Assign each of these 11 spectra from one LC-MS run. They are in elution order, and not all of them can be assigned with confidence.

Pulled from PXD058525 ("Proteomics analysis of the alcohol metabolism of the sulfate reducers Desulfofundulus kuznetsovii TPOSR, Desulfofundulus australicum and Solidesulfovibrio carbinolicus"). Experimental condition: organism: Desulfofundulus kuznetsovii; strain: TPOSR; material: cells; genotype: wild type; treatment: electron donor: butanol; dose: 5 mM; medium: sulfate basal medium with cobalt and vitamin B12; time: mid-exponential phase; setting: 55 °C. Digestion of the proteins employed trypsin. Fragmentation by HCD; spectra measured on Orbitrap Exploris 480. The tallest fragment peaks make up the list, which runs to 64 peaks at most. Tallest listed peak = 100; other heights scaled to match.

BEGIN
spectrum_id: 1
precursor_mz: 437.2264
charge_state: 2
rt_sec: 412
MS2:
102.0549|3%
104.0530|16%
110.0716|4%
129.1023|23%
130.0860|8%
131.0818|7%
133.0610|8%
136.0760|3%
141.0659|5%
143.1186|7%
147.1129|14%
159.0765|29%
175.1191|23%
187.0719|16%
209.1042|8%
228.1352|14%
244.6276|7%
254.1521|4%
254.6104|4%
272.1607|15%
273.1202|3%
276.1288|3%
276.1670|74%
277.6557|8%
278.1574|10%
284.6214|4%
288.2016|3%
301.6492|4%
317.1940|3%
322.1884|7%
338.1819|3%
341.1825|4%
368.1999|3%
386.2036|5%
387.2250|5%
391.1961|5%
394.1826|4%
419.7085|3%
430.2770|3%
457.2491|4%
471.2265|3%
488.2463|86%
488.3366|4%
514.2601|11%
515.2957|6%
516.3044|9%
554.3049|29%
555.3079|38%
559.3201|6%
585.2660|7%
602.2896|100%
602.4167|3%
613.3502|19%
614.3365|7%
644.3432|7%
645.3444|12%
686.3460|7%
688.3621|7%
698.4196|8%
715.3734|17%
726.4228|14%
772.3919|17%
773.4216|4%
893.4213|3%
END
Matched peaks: 175.1191 (y1) | 276.1670 (y2) | 391.1961 (y3) | 488.2463 (y4) | 244.6276 (y4++) | 602.2896 (y5) | 301.6492 (y5++) | 715.3734 (y6) | 772.3919 (y7) | 159.0765 (b2) | 272.1607 (b3) | 386.2036 (b4) | 585.2660 (y5-NH3) | 141.0659 (b2-H2O) | 254.1521 (b3-H2O) | 131.0818 (a2) | 228.1352 (internal-IN)
Leading candidate: TGINPDTR
Estimated confidence: almost certain, 99%
Calculated mass: 872.4352 Da

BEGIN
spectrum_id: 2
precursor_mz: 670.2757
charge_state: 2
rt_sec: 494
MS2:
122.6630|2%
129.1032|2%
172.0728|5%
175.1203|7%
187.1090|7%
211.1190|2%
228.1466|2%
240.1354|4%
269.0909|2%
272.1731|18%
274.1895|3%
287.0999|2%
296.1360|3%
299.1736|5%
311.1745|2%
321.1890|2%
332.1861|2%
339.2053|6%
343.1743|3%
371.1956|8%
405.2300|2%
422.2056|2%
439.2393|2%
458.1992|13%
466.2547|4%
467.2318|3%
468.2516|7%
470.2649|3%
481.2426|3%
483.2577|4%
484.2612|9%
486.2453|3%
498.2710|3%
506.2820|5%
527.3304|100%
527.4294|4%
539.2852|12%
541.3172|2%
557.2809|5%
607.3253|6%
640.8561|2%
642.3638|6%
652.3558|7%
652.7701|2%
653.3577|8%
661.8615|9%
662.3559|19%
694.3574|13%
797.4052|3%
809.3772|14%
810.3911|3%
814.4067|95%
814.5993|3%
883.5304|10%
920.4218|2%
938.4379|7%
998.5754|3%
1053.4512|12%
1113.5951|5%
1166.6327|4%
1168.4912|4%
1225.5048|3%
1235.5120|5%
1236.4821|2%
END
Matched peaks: 175.1203 (y1) | 274.1895 (y2) | 405.2300 (y3) | 506.2820 (y4) | 607.3253 (y5) | 694.3574 (y6) | 809.3772 (y7) | 938.4379 (y8) | 1053.4512 (y9) | 1168.4912 (y10) | 1225.5048 (y11) | 172.0728 (b2) | 287.0999 (b3) | 920.4218 (y8-H2O) | 269.0909 (b3-H2O)
Leading candidate: NGDDEDSTTMVR
Estimated confidence: almost certain, 99%
Calculated mass: 1338.5358 Da

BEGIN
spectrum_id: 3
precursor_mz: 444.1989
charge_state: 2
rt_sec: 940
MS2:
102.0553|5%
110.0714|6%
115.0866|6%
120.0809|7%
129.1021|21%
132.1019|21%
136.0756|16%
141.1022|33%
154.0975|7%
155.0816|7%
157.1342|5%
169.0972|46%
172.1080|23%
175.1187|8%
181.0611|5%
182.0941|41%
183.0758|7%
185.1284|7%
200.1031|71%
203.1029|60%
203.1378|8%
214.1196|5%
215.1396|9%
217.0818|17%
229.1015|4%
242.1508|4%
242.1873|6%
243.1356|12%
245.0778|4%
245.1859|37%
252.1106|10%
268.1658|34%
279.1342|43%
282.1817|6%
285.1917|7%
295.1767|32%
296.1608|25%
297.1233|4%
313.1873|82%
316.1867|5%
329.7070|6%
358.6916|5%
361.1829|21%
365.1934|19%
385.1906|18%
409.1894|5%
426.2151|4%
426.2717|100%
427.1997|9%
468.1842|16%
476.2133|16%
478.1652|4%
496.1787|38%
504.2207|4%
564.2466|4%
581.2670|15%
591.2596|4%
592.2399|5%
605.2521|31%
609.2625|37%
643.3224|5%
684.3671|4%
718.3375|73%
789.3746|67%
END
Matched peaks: no ion series assigned
Leading candidate: no peptide assigned

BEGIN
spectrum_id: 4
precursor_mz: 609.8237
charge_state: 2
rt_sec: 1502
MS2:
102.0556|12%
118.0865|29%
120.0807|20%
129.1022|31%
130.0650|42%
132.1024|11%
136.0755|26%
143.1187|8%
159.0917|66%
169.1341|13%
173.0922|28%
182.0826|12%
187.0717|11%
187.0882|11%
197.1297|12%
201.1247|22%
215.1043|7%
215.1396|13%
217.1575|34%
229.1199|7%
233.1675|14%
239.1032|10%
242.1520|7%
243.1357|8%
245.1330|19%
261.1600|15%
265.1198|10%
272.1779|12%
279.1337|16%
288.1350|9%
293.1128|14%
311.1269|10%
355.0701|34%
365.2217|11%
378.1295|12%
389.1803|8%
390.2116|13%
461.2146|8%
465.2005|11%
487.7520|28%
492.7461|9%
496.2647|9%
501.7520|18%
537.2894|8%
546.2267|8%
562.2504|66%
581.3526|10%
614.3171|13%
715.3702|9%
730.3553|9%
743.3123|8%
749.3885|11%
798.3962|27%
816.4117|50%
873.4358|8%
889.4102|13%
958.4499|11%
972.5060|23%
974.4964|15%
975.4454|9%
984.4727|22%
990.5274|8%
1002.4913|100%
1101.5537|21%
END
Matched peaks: 118.0865 (y1) | 217.1575 (y2) | 243.1357 (b5++) | 614.3171 (b6) | 715.3702 (b7) | 816.4117 (b8) | 1002.4913 (b9) | 501.7520 (b9++) | 1101.5537 (b10) | 798.3962 (b8-H2O) | 984.4727 (b9-H2O) | 492.7461 (b9-H2O++) | 974.4964 (a9) | 389.1803 (internal-TTW) | 102.0556 (immonium E) | 159.0917 (immonium W)
Leading candidate: LKGEGETTWVV
Estimated confidence: almost certain, 99%
Calculated mass: 1217.6292 Da

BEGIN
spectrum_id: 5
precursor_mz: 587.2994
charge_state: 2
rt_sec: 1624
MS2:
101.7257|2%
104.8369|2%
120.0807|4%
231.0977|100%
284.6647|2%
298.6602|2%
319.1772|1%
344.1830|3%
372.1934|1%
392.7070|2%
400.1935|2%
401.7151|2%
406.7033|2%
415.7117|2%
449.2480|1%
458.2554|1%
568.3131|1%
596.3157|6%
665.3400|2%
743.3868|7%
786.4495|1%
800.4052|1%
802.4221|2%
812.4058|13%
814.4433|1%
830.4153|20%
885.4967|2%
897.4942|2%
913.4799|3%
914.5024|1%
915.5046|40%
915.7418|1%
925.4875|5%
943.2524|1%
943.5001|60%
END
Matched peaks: 231.0977 (y2) | 344.1830 (y3) | 400.1935 (b3) | 596.3157 (b5) | 298.6602 (b5++) | 743.3868 (b6) | 372.1934 (b6++) | 830.4153 (b7) | 415.7117 (b7++) | 943.5001 (b8) | 812.4058 (b7-H2O) | 406.7033 (b7-H2O++) | 925.4875 (b8-H2O) | 802.4221 (a7) | 915.5046 (a8) | 120.0807 (immonium F)
Leading candidate: ERNPVFSLPD
Estimated confidence: almost certain, 99%
Calculated mass: 1172.5826 Da

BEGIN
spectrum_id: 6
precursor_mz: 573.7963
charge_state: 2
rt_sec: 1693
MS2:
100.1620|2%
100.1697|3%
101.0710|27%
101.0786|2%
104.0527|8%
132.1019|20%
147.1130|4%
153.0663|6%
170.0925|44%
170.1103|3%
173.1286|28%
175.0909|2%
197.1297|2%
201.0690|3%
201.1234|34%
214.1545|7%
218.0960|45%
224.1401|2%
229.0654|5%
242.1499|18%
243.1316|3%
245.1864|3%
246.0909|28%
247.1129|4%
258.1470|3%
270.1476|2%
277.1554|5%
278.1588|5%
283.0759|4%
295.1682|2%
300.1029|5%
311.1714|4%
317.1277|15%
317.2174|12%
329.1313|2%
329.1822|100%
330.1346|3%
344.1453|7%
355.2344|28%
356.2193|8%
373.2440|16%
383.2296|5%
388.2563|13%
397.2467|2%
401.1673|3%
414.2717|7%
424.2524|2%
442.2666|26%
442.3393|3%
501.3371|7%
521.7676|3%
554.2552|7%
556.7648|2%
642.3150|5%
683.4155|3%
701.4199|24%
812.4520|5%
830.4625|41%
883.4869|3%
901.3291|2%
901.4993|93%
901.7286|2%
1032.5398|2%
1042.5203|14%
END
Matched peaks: 147.1130 (y1) | 317.2174 (y3) | 388.2563 (y4) | 501.3371 (y5) | 701.4199 (y7) | 830.4625 (y8) | 901.4993 (y9) | 1032.5398 (y10) | 246.0909 (b2) | 317.1277 (b3) | 683.4155 (y7-H2O) | 812.4520 (y8-H2O) | 883.4869 (y9-H2O) | 229.0654 (b2-NH3) | 300.1029 (b3-NH3) | 218.0960 (a2) | 242.1499 (internal-LAG) | 355.2344 (internal-LAGL) | 401.1673 (internal-AEEA) | 104.0527 (immonium M)
Leading candidate: NMAEEALAGLK
Estimated confidence: almost certain, 99%
Calculated mass: 1145.5751 Da

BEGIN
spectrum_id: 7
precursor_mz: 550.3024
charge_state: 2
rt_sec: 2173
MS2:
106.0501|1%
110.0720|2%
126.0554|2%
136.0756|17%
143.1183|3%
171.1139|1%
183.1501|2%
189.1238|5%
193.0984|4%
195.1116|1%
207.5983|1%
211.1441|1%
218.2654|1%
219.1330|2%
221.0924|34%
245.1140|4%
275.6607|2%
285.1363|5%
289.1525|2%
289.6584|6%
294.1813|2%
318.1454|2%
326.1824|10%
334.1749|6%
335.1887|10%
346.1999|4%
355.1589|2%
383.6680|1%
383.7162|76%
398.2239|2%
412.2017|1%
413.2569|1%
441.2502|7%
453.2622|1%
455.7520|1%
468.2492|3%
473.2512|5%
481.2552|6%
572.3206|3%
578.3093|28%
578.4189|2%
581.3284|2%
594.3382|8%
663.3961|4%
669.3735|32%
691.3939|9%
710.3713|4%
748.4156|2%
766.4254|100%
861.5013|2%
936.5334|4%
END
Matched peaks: 189.1238 (y2) | 326.1824 (y3) | 473.2512 (y4) | 572.3206 (y5) | 669.3735 (y6) | 335.1887 (y6++) | 766.4254 (y7) | 383.7162 (y7++) | 936.5334 (y9) | 221.0924 (b2) | 334.1749 (b3) | 171.1139 (y2-H2O) | 193.0984 (a2) | 183.1501 (internal-LP-CO) | 195.1116 (internal-PP) | 211.1441 (internal-LP) | 285.1363 (internal-FH) | 294.1813 (internal-PPV) | 441.2502 (internal-PPVF) | 481.2552 (internal-PVFH) | 578.3093 (internal-PPVFH) | 594.3382 (internal-PVFHI) | 691.3939 (internal-PPVFHI) | 110.0720 (immonium H) | 136.0756 (immonium Y)
Leading candidate: YGLPPVFHIG
Estimated confidence: almost certain, 99%
Calculated mass: 1098.5862 Da

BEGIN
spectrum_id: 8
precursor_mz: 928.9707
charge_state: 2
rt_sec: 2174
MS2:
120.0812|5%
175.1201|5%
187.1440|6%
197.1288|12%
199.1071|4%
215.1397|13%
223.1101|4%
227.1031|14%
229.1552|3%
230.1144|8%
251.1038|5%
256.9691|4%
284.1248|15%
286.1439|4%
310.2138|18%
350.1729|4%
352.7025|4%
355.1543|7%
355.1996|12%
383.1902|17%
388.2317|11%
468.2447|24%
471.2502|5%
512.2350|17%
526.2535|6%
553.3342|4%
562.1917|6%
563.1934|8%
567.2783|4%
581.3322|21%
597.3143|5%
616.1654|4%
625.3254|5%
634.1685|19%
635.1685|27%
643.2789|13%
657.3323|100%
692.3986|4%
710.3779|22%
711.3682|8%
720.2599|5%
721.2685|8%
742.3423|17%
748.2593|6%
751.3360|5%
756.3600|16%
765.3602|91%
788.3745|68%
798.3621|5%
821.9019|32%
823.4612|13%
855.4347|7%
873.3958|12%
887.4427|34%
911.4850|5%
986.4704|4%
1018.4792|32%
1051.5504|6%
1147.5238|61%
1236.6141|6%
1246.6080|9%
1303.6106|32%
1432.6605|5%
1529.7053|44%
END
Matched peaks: 175.1201 (y1) | 388.2317 (y3) | 657.3323 (y6) | 788.3745 (y7) | 887.4427 (y8) | 1018.4792 (y9) | 1147.5238 (y10) | 1303.6106 (y12) | 1432.6605 (y13) | 1529.7053 (y14) | 765.3602 (y14++) | 821.9019 (y15++) | 215.1397 (b2) | 756.3600 (y14-H2O++) | 197.1288 (b2-H2O) | 310.2138 (b3-H2O) | 692.3986 (b7-H2O) | 1051.5504 (b10-H2O) | 187.1440 (a2) | 199.1071 (internal-PE-CO) | 227.1031 (internal-PE) | 284.1248 (internal-PEG) | 512.2350 (internal-PEGVE) | 643.2789 (internal-PEGVEM)
Leading candidate: ITLPEGVEMVMPGDNVR
Estimated confidence: almost certain, 99%
Calculated mass: 1855.9172 Da

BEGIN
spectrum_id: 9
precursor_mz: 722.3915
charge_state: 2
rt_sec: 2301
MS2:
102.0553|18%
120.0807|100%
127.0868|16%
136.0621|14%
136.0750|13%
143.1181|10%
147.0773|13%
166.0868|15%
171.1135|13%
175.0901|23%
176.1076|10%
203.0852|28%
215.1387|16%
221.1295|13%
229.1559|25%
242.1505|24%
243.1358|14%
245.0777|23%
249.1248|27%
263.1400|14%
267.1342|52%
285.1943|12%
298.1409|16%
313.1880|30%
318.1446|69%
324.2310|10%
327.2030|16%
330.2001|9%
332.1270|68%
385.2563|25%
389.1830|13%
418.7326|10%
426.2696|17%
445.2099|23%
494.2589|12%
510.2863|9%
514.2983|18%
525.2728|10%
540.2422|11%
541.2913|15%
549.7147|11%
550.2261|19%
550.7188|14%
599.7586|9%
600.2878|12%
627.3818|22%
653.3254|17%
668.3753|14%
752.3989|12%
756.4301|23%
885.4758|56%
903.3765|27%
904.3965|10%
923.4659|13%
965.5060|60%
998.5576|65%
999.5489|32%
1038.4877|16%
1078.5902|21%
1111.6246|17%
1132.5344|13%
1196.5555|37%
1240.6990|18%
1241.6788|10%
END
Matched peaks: 385.2563 (y3) | 514.2983 (y4) | 627.3818 (y5) | 756.4301 (y6) | 885.4758 (y7) | 998.5576 (y8) | 1111.6246 (y9) | 1240.6990 (y10) | 203.0852 (b2) | 332.1270 (b3) | 445.2099 (b4) | 175.0901 (a2) | 102.0553 (immonium E)
Leading candidate: AMEIIEELEPLR as its M+1 isotope
Estimated confidence: highly likely, 90%
Calculated mass: 1441.7487 Da

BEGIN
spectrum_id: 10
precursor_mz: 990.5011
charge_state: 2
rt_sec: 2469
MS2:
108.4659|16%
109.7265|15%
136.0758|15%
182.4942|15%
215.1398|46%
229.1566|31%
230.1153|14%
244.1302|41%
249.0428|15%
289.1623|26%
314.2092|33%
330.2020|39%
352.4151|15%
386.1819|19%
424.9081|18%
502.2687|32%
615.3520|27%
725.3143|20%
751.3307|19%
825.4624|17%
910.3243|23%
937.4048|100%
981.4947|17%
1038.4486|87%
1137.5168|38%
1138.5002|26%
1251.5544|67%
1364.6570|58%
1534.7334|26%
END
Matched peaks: 289.1623 (y3) | 725.3143 (y7) | 937.4048 (y9) | 1038.4486 (y10) | 1137.5168 (y11) | 1251.5544 (y12) | 1364.6570 (y13) | 1534.7334 (y15) | 215.1398 (b2) | 314.2092 (b3) | 502.2687 (b5) | 615.3520 (b6) | 386.1819 (y4-H2O) | 825.4624 (b8-NH3) | 981.4947 (prec-NH3++)
Leading candidate: TLVMGILNVTPDSFSDGGR as its M+1 isotope
Estimated confidence: almost certain, 99%
Calculated mass: 1977.9830 Da

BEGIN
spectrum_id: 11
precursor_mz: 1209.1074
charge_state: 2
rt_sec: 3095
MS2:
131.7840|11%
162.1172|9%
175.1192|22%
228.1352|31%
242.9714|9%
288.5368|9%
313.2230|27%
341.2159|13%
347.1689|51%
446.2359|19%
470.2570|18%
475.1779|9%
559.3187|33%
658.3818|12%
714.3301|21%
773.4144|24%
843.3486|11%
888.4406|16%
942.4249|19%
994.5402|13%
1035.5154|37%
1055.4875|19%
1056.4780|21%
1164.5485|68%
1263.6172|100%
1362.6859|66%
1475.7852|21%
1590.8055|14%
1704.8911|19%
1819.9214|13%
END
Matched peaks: 175.1192 (y1) | 347.1689 (y3) | 446.2359 (y4) | 559.3187 (y5) | 658.3818 (y6) | 773.4144 (y7) | 888.4406 (y8) | 1035.5154 (y9) | 1164.5485 (y10) | 1263.6172 (y11) | 1362.6859 (y12) | 1475.7852 (y13) | 228.1352 (b3) | 341.2159 (b4) | 470.2570 (b5) | 714.3301 (b7) | 942.4249 (b10) | 1055.4875 (b11) | 313.2230 (a4)
Leading candidate: VAGIEEDGGNLVVEFDDVLVGDR
Estimated confidence: highly likely, 90%
Calculated mass: 2416.1758 Da